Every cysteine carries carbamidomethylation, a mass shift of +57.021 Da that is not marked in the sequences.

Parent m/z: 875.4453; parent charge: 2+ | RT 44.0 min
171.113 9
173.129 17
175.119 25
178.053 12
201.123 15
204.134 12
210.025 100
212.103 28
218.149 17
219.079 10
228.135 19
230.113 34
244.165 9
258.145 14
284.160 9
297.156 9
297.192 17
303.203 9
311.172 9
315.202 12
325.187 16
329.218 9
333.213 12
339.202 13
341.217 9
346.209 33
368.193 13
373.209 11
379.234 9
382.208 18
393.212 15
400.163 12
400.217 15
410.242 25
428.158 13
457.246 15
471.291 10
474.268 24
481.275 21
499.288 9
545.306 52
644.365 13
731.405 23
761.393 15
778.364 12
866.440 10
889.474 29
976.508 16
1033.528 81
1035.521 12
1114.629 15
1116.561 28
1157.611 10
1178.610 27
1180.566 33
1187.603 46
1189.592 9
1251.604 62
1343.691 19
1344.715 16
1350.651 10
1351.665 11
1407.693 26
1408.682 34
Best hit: AASIGVAM[Oxidation]GSGTSVAQGAAK
ID confidence: secure, 99%
Other contenders: none in contention
Formula: C71H124N22O27S
Matched intensity: 60%
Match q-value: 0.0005
Measured neutral mass: 1748.876 Da
Order not fixed by the main ion series: A1-S3, G11-T12, G17-A18, A19-K20
Interpreted peaks:
171.113 9 internal-IG
173.129 17 ?
175.119 25 ?
178.053 12 ?
201.123 15 y2-NH3
204.134 12 ?
210.025 100 ?
212.103 28 b3-H2O
218.149 17 y2
219.079 10 internal-AM[Oxidation]
228.135 19 internal-GVA
230.113 34 b3
244.165 9 ?
258.145 14 internal-SIG
284.160 9 ?
297.156 9 ?
297.192 17 ?
303.203 9 ?
311.172 9 ?
315.202 12 ?
325.187 16 b4-H2O
329.218 9 ?
333.213 12 ?
339.202 13 ?
341.217 9 internal-IGVA
346.209 33 y4
368.193 13 ?
373.209 11 ?
379.234 9 ?
382.208 18 b5-H2O
393.212 15 ?
400.163 12 ?
400.217 15 b5
410.242 25 ?
428.158 13 ?
457.246 15 y5-NH3
471.291 10 a6
474.268 24 y5
481.275 21 b6-H2O
499.288 9 b6
545.306 52 y6
644.365 13 y7
731.405 23 y8
761.393 15 ?
778.364 12 ?
866.440 10 precursor-H2O++
889.474 29 y10
976.508 16 y11
1033.528 81 y12
1035.521 12 ?
1114.629 15 ?
1116.561 28 y13-CH4SO
1157.611 10 ?
1178.610 27 ?
1180.566 33 y13
1187.603 46 y14-CH4SO
1189.592 9 ?
1251.604 62 y14
1343.691 19 y16-CH4SO
1344.715 16 ?
1350.651 10 y15
1351.665 11 y15 isotope
1407.693 26 y16
1408.682 34 ?

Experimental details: The proteins underwent trypsin digestion. Spectrometer: Q Exactive.